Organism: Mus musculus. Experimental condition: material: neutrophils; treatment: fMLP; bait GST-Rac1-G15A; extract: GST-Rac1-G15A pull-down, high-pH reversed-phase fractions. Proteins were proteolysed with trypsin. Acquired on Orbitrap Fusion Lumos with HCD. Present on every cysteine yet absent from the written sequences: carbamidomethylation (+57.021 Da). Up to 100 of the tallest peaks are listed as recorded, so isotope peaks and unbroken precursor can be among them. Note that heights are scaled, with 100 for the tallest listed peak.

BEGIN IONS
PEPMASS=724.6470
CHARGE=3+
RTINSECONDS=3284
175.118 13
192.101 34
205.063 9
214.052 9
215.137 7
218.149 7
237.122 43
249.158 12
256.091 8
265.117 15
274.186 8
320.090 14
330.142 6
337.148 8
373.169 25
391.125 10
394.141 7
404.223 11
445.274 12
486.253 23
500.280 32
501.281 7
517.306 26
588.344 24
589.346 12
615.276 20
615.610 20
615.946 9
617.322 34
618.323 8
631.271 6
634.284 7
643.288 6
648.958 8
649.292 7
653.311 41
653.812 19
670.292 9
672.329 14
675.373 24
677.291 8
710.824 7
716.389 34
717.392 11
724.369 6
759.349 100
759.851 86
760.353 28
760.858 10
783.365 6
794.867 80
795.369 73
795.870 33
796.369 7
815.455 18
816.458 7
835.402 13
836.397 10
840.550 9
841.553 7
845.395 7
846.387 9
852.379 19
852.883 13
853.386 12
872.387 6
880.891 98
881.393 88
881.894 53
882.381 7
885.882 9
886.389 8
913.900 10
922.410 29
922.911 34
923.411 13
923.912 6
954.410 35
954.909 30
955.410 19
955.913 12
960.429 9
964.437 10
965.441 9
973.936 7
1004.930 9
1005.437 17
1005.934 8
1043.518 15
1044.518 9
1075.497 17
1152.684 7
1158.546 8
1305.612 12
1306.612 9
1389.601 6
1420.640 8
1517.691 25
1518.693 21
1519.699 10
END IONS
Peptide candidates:
1. YTM[+15.9949]GDAPDFDRSQWLN[-17.0265]EK (0.70)
Measured neutral mass: 2170.919 Da
Explained peaks: internal M[+15.9949]G (205.063), a2 (237.122), b2 (265.117), internal M[+15.9949]GD (320.090), y3 (373.169), internal M[+15.9949]GDA (391.125), b3-H2O (394.141), y4 (486.253), y10 2+ (653.311), y10 2+ isotope (653.812), y17 3+ (670.292), y5 (672.329), y11 2+ (710.824), y12 2+ (759.349), y12 2+ isotope (759.851), y12 2+ 2nd isotope (760.353), y12 2+ 3rd isotope (760.858), y6-NH3 (783.365), y13 2+ (794.867), y13 2+ isotope (795.369), y13 2+ 2nd isotope (795.870), y13 2+ 3rd isotope (796.369), y14 2+ (852.379), y14 2+ isotope (852.883), y14 2+ 2nd isotope (853.386), y15 2+ (880.891), y15 2+ isotope (881.393), y15 2+ 2nd isotope (881.894), y16-CH4SO 2+ (922.410), y16-CH4SO 2+ isotope (922.911), y16-CH4SO 2+ 2nd isotope (923.411), y16-CH4SO 2+ 3rd isotope (923.912), y16 2+ (954.410), y16 2+ isotope (954.909), y16 2+ 2nd isotope (955.410), y16 2+ 3rd isotope (955.913), y17 2+ (1004.930), y17 2+ isotope (1005.437), y17 2+ 2nd isotope (1005.934), y8 (1043.518), y8 isotope (1044.518), y9 (1158.546), y10 (1305.612), y10 isotope (1306.612), y11 (1420.640), y12 (1517.691), y12 isotope (1518.693), y12 2nd isotope (1519.699)